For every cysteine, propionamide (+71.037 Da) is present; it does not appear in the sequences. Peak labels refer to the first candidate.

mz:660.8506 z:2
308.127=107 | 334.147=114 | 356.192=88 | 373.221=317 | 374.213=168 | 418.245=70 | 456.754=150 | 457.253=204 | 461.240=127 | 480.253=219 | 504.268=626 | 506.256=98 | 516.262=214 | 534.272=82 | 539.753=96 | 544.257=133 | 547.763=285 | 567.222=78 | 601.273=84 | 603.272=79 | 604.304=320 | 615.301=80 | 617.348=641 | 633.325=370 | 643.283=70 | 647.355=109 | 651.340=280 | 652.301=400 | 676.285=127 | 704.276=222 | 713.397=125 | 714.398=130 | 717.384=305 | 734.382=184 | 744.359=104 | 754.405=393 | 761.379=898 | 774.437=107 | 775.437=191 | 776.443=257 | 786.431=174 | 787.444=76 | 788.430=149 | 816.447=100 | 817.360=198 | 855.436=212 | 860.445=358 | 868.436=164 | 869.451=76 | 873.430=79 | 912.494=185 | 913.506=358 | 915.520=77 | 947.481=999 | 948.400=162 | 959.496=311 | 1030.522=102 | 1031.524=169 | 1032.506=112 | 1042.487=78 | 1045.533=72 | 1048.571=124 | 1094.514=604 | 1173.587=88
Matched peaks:
y_4: 504.268
y_5: 633.325
y_6: 761.379
y_7: 860.445
y_8: 947.481
y_9: 1094.514
y_9^2+: 547.763
y_10^2+: 604.304
b_3: 374.213
b_4: 461.240
y_5-H2O: 615.301
y_6-NH3: 744.359
y_9-CH4SO: 1030.522
Peptide call: LLM(+15.99)SVQESLER
Chance of being right: 0.99
Alternatives: n/a
Modified residues: oxidation on M3 | Formula: C55H97N15O20S | Calculated mass: 1319.6755 Da | Precursor mass error: +8.4 ppm | Intensity explained: 37% | Cleavages seen: 7 of 10 | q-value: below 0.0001 | From protein: Glutamate dehydrogenase 1, mitochondrial (GLUD1, P00367) | Protein positions: 466-476 | Protein's organism: Homo sapiens | Neutral mass: 1319.687 Da | Residues whose order the peaks leave open: S8-R11

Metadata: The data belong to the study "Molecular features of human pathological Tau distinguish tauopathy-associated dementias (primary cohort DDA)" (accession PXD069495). The sample was taken from Homo sapiens. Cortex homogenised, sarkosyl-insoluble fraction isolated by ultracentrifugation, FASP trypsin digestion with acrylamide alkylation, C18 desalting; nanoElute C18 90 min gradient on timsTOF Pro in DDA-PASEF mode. Recorded for this sample: material: cerebral cortex; clinical group: chronic traumatic encephalopathy; extract: sarkosyl-insoluble fraction. Enzyme used for proteolysis: trypsin. MS instrument: timsTOF Pro.